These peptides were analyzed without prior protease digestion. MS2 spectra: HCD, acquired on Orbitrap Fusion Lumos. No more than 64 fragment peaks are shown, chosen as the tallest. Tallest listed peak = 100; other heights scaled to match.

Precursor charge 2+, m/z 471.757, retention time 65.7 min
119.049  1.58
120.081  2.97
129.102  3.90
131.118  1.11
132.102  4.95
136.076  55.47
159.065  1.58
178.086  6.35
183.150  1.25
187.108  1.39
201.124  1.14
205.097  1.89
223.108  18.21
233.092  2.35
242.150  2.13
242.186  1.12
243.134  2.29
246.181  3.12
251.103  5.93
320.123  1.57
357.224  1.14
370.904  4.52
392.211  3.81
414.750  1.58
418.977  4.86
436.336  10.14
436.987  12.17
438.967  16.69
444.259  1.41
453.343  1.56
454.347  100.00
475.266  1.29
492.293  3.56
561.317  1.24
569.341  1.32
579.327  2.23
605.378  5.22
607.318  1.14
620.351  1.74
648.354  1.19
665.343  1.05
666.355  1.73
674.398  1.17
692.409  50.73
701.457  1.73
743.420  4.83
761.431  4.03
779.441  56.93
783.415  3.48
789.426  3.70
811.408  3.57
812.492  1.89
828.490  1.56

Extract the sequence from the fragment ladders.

The precursor m/z of 471.757 at charge 2+ translates to a neutral mass of 941.499 Da.

y fragments, read from the C-terminus, starting with one water and one proton (19.018):
y1 132.102: +113.084 = L/I
y? 492.293: +360.191 = a gap, not read here
y? 605.378: +113.085 = L/I
y? 692.409: +87.031 = S
y? 779.441: +87.032 = S
Taking the last y ion from MH+ leaves 163.07 = Y

b fragments, read from the N-terminus, starting with one proton (1.007):
b2 251.103: +250.096 = a mass that would fit C + F, or S + Y
b? 607.318: +356.215 = a gap, not read here
b? 811.408: +204.090 = a mass that would fit F + G
The gap from the last b ion to the whole peptide (MH+, less water) is 113.09, which corresponds to L/I

Across the two ladders, b 607.318 to the complement of y 492.293: 156.10 = R

What the steps support is YSSLR[204.090 Da]L; they leave the rest open. Each L may be isoleucine.

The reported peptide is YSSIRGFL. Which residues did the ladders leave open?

Gap 204.090 -> GF (204.090)
Whole peptide: calculated 941.497 Da, measured 941.499.

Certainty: very high
Assigned peaks: [(120.08, "F immonium"), (132.10, "y1"), (136.08, "Y immonium"), (201.12, "SI internal"), (205.10, "GF internal"), (223.11, "a2"), (233.09, "b2-H2O"), (251.10, "b2"), (320.12, "b3-H2O"), (357.22, "SIR internal"), (444.26, "SSIR internal"), (475.27, "y4-NH3"), (492.29, "y4"), (579.33, "a5"), (605.38, "y5"), (607.32, "b5"), (674.40, "y6-H2O"), (692.41, "y6"), (761.43, "y7-H2O"), (779.44, "y7"), (783.42, "a7"), (811.41, "b7")]